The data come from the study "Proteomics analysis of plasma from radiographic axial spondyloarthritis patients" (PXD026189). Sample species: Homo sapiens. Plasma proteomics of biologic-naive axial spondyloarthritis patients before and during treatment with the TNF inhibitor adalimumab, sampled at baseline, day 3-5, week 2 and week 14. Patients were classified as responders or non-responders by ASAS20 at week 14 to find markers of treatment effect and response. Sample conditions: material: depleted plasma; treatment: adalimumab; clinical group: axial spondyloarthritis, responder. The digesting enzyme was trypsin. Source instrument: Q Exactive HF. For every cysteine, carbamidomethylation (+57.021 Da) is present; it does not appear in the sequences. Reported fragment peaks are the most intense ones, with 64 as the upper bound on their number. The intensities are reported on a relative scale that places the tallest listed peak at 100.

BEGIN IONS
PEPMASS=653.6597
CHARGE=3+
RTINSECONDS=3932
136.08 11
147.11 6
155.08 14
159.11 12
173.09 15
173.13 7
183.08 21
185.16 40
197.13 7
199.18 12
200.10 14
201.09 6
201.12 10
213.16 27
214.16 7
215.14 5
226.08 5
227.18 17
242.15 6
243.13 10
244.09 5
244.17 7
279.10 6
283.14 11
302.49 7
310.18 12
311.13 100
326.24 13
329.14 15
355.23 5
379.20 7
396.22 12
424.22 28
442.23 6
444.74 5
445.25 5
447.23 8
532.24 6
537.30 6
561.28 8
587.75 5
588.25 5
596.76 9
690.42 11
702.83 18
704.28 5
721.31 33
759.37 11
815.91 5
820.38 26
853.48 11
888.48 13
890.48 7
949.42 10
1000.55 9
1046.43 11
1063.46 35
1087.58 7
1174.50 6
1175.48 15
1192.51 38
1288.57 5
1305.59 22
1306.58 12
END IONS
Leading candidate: EAQLLVIENEVCNHYK (prob. 99%)
Elemental formula: C85H135N23O28S
Calculated monoisotopic mass: 1957.9568 Da
Error: +0.3 ppm
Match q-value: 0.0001
From protein: Apolipoprotein(a) (LPA, P08519)
Location: 1957-1972
Observed mass: 1957.957 Da
Residues whose order the peaks leave open: E1-A2
Annotated peaks: {"136.08": "immonium Y", "147.11": "y1", "173.09": "a2", "183.08": "b2-H2O", "185.16": "int LV-CO", "199.18": "int LL-CO", "200.10": "int AQ", "201.09": "b2", "213.16": "int LV", "214.16": "int QL-CO", "215.14": "int IE-CO", "226.08": "int EN-H2O", "227.18": "int LL", "242.15": "int QL", "243.13": "int IE", "244.09": "int EN", "310.18": "y2", "311.13": "b3-H2O", "326.24": "int LLV", "329.14": "b3", "355.23": "int QLL", "424.22": "b4-H2O", "442.23": "b4", "447.23": "y3", "532.24": "y8^2", "537.30": "b5-H2O", "561.28": "y4", "587.75": "y9-H2O^2", "588.25": "y9-H2O^2+i", "596.76": "y9^2", "702.83": "y11^2", "704.28": "y5-NH3", "721.31": "y5", "759.37": "y12^2", "815.91": "y13^2", "820.38": "y6", "949.42": "y7", "1046.43": "y8-NH3", "1063.46": "y8", "1174.50": "y9-H2O", "1175.48": "y9-NH3", "1192.51": "y9", "1288.57": "y10-NH3", "1305.59": "y10"}